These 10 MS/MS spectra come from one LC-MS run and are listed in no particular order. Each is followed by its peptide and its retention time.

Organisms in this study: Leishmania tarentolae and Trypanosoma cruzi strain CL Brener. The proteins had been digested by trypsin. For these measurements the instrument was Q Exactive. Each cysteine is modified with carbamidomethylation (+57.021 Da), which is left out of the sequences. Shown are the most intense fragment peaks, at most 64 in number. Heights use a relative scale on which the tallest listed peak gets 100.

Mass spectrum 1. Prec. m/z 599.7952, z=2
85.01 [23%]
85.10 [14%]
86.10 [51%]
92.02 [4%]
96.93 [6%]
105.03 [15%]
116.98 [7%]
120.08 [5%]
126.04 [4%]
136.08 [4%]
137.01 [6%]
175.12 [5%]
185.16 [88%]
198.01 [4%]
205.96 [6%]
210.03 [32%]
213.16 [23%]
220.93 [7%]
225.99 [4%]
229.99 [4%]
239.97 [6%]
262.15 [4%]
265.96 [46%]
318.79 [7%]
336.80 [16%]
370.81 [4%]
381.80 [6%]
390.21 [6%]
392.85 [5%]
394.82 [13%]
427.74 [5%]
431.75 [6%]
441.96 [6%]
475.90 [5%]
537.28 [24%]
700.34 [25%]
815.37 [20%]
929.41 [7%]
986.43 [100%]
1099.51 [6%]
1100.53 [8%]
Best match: VLGNDYFQSR (0.99)
Ions assigned:
- L/I immonium, 86.10
- F immonium, 120.08
- Y immonium, 136.08
- y1, 175.12
- a2, 185.16
- b2, 213.16
- y2, 262.15
- y3, 390.21
- y4, 537.28
- y5, 700.34
- y6, 815.37
- y7, 929.41
- y8, 986.43
- y9, 1099.51
Retention time: 81.8 min

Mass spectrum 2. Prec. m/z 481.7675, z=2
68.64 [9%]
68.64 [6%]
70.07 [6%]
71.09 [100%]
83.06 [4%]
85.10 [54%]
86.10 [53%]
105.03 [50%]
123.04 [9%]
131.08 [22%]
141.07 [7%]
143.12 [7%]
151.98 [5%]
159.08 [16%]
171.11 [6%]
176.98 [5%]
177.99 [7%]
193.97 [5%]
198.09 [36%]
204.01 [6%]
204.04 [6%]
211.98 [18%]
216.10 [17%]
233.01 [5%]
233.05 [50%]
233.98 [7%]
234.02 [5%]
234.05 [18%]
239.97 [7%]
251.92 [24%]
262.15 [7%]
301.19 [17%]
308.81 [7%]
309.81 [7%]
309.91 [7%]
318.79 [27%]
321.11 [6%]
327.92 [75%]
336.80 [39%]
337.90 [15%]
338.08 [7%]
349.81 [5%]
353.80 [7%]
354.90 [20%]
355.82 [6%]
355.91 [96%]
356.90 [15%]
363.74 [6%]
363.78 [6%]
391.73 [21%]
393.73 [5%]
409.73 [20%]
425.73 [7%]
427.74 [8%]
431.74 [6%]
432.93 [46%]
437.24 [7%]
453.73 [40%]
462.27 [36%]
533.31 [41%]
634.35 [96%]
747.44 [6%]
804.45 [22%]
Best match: ASGLTATVSR (0.99)
Ions assigned:
- L/I immonium, 86.10
- a2, 131.08
- b2-H2O, 141.07
- b2, 159.08
- b3-H2O, 198.09
- b3, 216.10
- y2, 262.15
- y8-H2O++, 393.73
- y9-H2O++, 437.24
- y4, 462.27
- y5, 533.31
- y6, 634.35
- y7, 747.44
- y8, 804.45
Retention time: 43.9 min

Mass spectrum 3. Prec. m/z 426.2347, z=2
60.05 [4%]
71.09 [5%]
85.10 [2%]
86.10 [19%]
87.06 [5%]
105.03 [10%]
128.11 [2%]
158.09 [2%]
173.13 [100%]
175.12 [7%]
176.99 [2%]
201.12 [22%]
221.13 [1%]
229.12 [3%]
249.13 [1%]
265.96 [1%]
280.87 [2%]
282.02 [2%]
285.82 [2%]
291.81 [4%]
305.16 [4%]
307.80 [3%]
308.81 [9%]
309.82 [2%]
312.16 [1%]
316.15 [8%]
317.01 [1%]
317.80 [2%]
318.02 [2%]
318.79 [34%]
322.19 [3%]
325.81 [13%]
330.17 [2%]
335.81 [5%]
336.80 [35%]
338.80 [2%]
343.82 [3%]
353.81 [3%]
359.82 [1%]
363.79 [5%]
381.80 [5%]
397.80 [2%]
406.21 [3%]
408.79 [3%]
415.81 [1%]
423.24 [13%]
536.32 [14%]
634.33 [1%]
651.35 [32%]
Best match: SLDITFR (0.99)
Ions assigned:
- a1, 60.05
- L/I immonium, 86.10
- y1-NH3, 158.09
- a2, 173.13
- y1, 175.12
- b2, 201.12
- int(TF-CO), 221.13
- int(LD), 229.12
- int(TF), 249.13
- y2-NH3, 305.16
- int(DIT-H2O), 312.16
- b3, 316.15
- y2, 322.19
- int(DIT), 330.17
- y3-NH3, 406.21
- y3, 423.24
- y4, 536.32
- y5, 651.35
Retention time: 90.6 min

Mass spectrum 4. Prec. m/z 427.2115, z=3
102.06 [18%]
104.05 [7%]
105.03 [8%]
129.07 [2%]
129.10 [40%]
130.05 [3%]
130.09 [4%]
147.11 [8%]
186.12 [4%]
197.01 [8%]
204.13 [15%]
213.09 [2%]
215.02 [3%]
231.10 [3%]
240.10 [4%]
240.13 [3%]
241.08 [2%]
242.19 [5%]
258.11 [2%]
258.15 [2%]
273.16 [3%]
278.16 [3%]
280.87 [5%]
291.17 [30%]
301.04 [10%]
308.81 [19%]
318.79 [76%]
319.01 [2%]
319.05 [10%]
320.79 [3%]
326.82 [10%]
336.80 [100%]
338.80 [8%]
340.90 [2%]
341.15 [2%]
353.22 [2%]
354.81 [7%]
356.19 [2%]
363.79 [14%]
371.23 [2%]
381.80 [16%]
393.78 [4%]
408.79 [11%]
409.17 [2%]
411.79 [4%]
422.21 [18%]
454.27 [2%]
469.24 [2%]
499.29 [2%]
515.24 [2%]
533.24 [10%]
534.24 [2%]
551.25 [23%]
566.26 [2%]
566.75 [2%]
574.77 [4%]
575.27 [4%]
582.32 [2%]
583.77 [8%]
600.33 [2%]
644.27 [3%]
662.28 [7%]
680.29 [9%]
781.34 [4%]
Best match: LKEQTEEMSGK (0.99)
Ions assigned:
- E immonium, 102.06
- M immonium, 104.05
- y1-H2O, 129.10
- y1-NH3, 130.09
- y1, 147.11
- y2-H2O, 186.12
- y2, 204.13
- b2, 242.19
- y3-H2O, 273.16
- y3, 291.17
- b3-H2O, 353.22
- b6-H2O++, 356.19
- b3, 371.23
- y4, 422.21
- b4, 499.29
- y5-H2O, 533.24
- y5, 551.25
- y10-H2O++, 574.77
- y10-H2O++ iso1, 575.27
- b5-H2O, 582.32
- y10++, 583.77
- b5, 600.33
- y6-H2O, 662.28
- y6, 680.29
- y7, 781.34
Retention time: 24.7 min

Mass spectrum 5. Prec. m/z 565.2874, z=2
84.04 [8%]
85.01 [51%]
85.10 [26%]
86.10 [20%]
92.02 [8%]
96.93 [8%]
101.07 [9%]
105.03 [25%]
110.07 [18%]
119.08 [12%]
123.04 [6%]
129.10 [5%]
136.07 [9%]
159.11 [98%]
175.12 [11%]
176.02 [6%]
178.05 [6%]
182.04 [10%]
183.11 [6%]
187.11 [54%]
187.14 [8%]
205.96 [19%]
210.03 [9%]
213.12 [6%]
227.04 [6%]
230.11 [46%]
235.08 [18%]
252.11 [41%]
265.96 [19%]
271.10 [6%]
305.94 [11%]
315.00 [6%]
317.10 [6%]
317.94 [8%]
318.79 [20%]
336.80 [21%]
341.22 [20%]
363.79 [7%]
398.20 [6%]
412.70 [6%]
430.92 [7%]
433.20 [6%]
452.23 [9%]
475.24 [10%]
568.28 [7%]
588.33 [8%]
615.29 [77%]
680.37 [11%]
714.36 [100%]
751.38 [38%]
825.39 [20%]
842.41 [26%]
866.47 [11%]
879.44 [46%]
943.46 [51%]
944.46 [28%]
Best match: SVTQVYNYR (0.99)
Ions assigned:
- Q-NH3 immonium, 84.04
- Q immonium, 101.07
- Y immonium, 136.07
- a2, 159.11
- y1, 175.12
- b2, 187.11
- int(TQ), 230.11
- b4-H2O, 398.20
- y3, 452.23
- y4, 615.29
- y5, 714.36
- y6-NH3, 825.39
- y6, 842.41
- y7, 943.46
Retention time: 64.1 min

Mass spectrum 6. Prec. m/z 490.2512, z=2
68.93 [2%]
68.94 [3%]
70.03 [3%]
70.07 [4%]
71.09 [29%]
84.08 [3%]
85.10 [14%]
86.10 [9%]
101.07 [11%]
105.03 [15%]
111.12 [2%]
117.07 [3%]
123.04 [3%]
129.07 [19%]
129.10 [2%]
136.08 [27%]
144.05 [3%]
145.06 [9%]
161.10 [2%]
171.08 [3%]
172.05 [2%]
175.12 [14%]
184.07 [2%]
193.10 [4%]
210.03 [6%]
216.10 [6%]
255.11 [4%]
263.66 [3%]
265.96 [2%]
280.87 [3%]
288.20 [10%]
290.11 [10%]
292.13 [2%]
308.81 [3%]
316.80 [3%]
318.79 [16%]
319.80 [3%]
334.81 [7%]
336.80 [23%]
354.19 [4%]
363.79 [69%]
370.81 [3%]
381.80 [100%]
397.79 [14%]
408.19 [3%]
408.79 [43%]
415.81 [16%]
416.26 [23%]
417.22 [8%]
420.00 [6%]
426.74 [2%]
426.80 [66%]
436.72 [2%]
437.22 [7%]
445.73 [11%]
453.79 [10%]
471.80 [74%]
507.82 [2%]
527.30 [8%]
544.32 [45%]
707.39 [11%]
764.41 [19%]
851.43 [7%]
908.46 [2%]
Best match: AGSGYQQLR (0.99)
Ions assigned:
- L/I immonium, 86.10
- a2, 101.07
- b2, 129.07
- Y immonium, 136.08
- y1, 175.12
- b3, 216.10
- b4-H2O, 255.11
- y2, 288.20
- y5++, 354.19
- y3, 416.26
- y7-H2O++, 417.22
- y8-H2O++, 445.73
- y4-NH3, 527.30
- y4, 544.32
- y5, 707.39
- y6, 764.41
- y7, 851.43
- y8, 908.46
Retention time: 38.8 min

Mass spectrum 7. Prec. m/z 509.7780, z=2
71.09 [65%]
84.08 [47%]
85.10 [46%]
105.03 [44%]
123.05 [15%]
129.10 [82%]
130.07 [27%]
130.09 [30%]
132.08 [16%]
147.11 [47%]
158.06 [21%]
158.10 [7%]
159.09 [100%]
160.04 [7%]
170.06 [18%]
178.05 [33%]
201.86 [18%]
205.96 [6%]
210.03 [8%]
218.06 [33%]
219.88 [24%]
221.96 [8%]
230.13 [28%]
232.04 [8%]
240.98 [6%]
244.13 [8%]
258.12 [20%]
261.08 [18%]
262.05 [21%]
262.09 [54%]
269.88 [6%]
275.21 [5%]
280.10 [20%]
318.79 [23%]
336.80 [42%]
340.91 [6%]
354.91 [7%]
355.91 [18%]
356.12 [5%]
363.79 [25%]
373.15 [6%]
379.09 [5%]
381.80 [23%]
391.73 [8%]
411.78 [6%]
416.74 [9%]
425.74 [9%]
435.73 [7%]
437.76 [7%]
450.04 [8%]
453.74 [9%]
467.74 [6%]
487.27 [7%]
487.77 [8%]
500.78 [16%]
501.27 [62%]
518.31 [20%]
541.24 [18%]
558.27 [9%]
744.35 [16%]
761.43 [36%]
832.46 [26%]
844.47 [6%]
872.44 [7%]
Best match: WADKGWKK (0.99)
Ions assigned:
- K-NH3 immonium, 84.08
- y1-H2O, 129.10
- y1-NH3, 130.09
- y1, 147.11
- W immonium, 159.09
- a2, 230.13
- b2, 258.12
- y2, 275.21
- b3, 373.15
- y7++, 416.74
- prec-H2O++, 500.78
- prec-NH3++, 501.27
- y4, 518.31
- b5-NH3, 541.24
- b5, 558.27
- b6, 744.35
- y6, 761.43
- y7, 832.46
- b7, 872.44
Retention time: 34.4 min

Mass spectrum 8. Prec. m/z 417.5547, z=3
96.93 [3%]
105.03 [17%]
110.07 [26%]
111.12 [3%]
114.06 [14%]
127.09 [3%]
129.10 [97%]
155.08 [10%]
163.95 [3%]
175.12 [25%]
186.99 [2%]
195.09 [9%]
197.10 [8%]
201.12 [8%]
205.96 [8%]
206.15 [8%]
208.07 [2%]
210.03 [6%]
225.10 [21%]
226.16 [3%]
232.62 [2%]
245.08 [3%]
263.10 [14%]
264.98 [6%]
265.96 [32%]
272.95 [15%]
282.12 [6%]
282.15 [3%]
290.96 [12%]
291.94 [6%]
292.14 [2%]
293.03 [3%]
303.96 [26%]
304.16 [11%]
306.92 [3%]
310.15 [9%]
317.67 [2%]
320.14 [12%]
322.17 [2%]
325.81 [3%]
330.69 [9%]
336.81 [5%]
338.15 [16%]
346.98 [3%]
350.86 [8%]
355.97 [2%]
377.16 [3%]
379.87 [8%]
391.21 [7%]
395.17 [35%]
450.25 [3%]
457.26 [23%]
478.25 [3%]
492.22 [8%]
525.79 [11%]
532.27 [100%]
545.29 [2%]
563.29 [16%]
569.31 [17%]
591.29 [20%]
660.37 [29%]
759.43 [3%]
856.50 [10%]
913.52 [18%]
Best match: [Acetyl]-ASHGPVKDIER (0.99)
Ions assigned:
- H immonium, 110.07
- b1, 114.06
- int(GP-CO), 127.09
- int(GP), 155.08
- y1, 175.12
- int(HG), 195.09
- int(SH-CO), 197.10
- int(SH), 225.10
- int(SHG), 282.12
- int(HGP), 292.14
- y2, 304.16
- a3, 310.15
- b3-H2O, 320.14
- y5-NH3++, 322.17
- y5++, 330.69
- b3, 338.15
- y9+++, 350.86
- b4-H2O, 377.16
- y10+++, 379.87
- int(HGPV), 391.21
- b4, 395.17
- y8++, 457.26
- b5, 492.22
- y9++, 525.79
- y4, 532.27
- a6, 563.29
- y10++, 569.31
- b6, 591.29
- y5, 660.37
- y8, 913.52
Retention time: 41.7 min

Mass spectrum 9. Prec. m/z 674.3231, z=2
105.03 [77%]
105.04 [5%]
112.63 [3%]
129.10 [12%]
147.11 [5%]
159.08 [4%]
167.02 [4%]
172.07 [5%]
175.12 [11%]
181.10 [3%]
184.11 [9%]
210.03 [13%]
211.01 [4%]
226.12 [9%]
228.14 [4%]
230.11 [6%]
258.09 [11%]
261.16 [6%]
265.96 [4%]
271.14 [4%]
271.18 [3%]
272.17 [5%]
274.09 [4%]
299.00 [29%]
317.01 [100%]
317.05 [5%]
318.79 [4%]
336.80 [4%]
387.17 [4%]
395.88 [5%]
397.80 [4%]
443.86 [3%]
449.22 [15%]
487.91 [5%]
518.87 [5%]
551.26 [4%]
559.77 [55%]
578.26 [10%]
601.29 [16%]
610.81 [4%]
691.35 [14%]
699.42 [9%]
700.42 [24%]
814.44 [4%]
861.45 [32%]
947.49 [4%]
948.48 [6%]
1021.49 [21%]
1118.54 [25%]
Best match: AGTPCGLLEGMNK (0.99)
Ions assigned:
- y1-H2O, 129.10
- y1, 147.11
- b3, 230.11
- y2, 261.16
- y4, 449.22
- y10-NH3++, 551.26
- y10++, 559.77
- y5, 578.26
- y11-H2O++, 601.29
- y6, 691.35
- y8, 861.45
- y9, 1021.49
- y10, 1118.54
Retention time: 90.9 min

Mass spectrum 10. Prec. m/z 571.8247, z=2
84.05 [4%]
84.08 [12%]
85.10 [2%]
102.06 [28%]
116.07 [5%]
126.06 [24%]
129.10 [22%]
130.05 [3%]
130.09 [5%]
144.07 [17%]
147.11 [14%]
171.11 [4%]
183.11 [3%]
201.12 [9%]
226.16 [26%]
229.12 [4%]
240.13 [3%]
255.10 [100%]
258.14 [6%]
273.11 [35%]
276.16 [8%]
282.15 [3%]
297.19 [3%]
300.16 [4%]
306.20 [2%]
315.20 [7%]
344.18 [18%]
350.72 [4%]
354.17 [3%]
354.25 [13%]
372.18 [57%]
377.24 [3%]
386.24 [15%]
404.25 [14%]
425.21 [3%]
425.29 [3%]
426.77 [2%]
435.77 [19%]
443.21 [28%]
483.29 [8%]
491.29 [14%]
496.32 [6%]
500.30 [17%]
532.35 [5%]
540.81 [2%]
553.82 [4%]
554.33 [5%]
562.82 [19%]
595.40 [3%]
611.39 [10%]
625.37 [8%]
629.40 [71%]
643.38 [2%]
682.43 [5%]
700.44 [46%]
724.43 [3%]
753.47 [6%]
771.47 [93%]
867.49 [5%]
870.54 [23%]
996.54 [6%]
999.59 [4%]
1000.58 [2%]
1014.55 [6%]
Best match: [Acetyl]-TEVAAPKKEK (0.99)
Ions assigned:
- E-H2O immonium, 84.05
- K-NH3 immonium, 84.08
- E immonium, 102.06
- a1, 116.07
- y1-H2O, 129.10
- y1-NH3, 130.09
- b1, 144.07
- y1, 147.11
- int(VA), 171.11
- int(EV-CO), 201.12
- int(PK), 226.16
- int(EV), 229.12
- int(AAP), 240.13
- b2-H2O, 255.10
- y2-H2O, 258.14
- b2, 273.11
- y2, 276.16
- int(EVA-H2O), 282.15
- int(APK), 297.19
- int(EVA), 300.16
- y5-H2O++, 306.20
- y5++, 315.20
- a3, 344.18
- y6++, 350.72
- b3-H2O, 354.17
- int(PKK), 354.25
- b3, 372.18
- y7-H2O++, 377.24
- y7++, 386.24
- y3, 404.25
- b4-H2O, 425.21
- int(APKK), 425.29
- y8-H2O++, 426.77
- y8++, 435.77
- b4, 443.21
- int(PKKE), 483.29
- y9-H2O++, 491.29
- y9++, 500.30
- y4, 532.35
- prec-H2O++, 562.82
- y5-H2O, 611.39
- y5, 629.40
- y6-H2O, 682.43
- y6, 700.44
- y7-H2O, 753.47
- y7, 771.47
- b8, 867.49
- y8, 870.54
- b9, 996.54
- y9, 999.59
Retention time: 21.8 min